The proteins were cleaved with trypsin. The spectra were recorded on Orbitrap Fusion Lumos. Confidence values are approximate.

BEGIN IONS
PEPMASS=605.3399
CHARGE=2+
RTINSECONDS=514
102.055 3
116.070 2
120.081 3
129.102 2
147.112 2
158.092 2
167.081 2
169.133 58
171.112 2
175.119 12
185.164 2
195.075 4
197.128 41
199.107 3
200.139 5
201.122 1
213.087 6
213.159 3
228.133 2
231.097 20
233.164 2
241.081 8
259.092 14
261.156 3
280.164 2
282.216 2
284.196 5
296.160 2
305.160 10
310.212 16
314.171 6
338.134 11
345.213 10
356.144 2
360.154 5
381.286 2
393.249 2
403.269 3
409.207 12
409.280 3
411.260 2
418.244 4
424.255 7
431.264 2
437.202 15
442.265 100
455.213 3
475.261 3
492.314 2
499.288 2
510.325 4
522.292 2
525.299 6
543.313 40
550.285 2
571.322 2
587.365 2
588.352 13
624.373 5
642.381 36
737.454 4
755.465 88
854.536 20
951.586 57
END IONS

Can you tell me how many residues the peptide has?
It has 11 residues.

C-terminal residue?
It is lysine (K).

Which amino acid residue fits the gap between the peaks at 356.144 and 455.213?
A difference of 99.069 is observed; it matches valine (V), residue mass 99.068.

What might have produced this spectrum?
EEPVIVTPPTK
Probability: 0.99

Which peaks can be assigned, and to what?
- 102.055: a1+
- 129.102: y1-H2O+
- 147.112: y1+
- 169.133: int(PV-CO)
- 171.112: int(TP-CO)
- 185.164: int(VI-CO)
- 197.128: int(PV)
- 199.107: int(TP)
- 201.122: int(VT)
- 213.159: int(VI)
- 231.097: a2+
- 241.081: b2-H2O+
- 259.092: b2+
- 296.160: int(TPP)
- 310.212: int(PVI)
- 338.134: b3-H2O+
- 345.213: y3+
- 356.144: b3+
- 409.280: int(PVIV)
- 411.260: int(IVTP)
- 424.255: y4-H2O+
- 437.202: b4-H2O+
- 442.265: y4+
- 455.213: b4+
- 510.325: int(PVIVT)
- 525.299: y5-H2O+
- 543.313: y5+
- 550.285: b5-H2O+
- 624.373: y6-H2O+
- 642.381: y6+
- 737.454: y7-H2O+
- 755.465: y7+
- 854.536: y8+
- 951.586: y9+